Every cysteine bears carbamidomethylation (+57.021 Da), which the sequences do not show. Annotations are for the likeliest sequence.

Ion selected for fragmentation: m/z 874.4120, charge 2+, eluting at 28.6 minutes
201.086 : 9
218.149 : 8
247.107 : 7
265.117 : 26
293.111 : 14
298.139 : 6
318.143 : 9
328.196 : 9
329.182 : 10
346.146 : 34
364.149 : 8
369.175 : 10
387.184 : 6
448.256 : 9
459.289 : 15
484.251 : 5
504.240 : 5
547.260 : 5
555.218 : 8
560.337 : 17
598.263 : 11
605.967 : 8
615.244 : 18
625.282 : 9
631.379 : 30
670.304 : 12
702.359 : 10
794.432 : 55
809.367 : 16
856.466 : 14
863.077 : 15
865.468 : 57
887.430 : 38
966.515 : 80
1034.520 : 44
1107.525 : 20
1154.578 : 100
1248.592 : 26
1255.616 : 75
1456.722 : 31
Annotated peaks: 218.149 (y2 +AK); 459.289 (y4 +LQ); 560.337 (y5 +T); 631.379 (y6 +A); 794.432 (y7 +Y); 865.468 (y8 +A); 966.515 (y9 +T); 1154.578 (y11 +GM); 1255.616 (y12 +T); 293.111 (b2 +EY); 364.149 (b3 +A); 328.196 (y3-H2O); 329.182 (y3-NH3); 265.117 (a2); 201.086 (internal AE)
Match: EYAETGMTAYATLQAK
Certainty: 0.99
Alternative assignments: -
Molecular formula: C76H118N18O27S; Monoisotopic mass: 1746.8135 Da; Error: -2.3 ppm; Intensity explained: 58%; Bond coverage: 11 of 15; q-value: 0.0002; Order not shown by the fragments: E1-Y2, G6-M7, L13-Q14, A15-K16

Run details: The sample originates from Polytomella sp. SAG 198.80. Conditions of this sample: strain: SAG 198.80; material: cells; medium: HBP medium with butyrate (1 gC/L); time: exponential growth phase. The proteins underwent trypsin digestion. Mass spectrometer used: Q Exactive HF.